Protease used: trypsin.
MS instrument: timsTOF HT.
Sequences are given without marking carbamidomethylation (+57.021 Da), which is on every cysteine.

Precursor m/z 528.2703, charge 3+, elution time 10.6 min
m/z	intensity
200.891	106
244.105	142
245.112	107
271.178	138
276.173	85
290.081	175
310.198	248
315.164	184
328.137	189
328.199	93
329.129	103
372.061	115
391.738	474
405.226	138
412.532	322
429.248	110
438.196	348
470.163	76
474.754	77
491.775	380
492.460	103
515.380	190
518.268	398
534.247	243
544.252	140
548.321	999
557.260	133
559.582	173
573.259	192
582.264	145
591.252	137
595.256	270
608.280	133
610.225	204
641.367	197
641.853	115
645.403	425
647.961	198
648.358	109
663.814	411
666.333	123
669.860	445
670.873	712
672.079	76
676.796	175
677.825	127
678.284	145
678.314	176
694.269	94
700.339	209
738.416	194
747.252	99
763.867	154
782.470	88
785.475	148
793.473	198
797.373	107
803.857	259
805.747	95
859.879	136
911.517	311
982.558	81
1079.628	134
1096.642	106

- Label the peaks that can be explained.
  {"645.403": "y5", "782.470": "y6", "391.738": "y6++", "911.517": "y7", "982.558": "y8", "491.775": "y8++", "548.321": "y9++", "641.367": "y10++", "669.860": "y11++", "271.178": "y2-NH3", "470.163": "b4-H2O"}

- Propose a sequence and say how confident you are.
  DEGWLAEHMLILR - 0.99

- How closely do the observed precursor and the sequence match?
  Referenced to the computed m/z of 528.2731, the error is -5.2 ppm.

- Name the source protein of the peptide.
  Phosphoenolpyruvate carboxykinase [GTP] (pckG, A3DJE3), residues 237 to 249.